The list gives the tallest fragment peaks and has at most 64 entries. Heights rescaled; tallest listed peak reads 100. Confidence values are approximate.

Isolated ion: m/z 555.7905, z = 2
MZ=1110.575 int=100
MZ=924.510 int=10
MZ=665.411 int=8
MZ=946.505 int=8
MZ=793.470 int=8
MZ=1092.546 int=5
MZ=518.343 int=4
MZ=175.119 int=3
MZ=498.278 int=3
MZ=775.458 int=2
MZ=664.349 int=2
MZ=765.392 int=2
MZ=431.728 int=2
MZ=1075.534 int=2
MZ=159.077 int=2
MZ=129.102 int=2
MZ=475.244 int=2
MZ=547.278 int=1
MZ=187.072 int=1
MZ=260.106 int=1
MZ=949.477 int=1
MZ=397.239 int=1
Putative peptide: DAMQFSKKR - 99%
Modified residues: none
Molecular formula: C47H79N15O14S
Explained intensity: 84%
Organism: Homo sapiens
Order taken from the database: S6-K8
Peak assignments: 175.119 y1 | 518.343 y4 | 665.411 y5 | 793.470 y6 | 397.239 y6 2+ | 924.510 y7 | 498.278 y8 2+ | 187.072 b2 | 775.458 y6-H2O | 159.077 a2 | 547.278 precursor-NH3 2+ | 1110.575 precursor

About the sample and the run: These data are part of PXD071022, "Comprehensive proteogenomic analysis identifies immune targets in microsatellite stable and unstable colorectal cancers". Organism(s): Homo sapiens. Conditions of this sample: material: primary tumor tissue (colon); clinical group: colorectal adenocarcinoma; extract: HLA class I peptides (W6/32 immunoprecipitation). No enzymatic digestion preceded the measurement of these peptides. The data come from Orbitrap Ascend.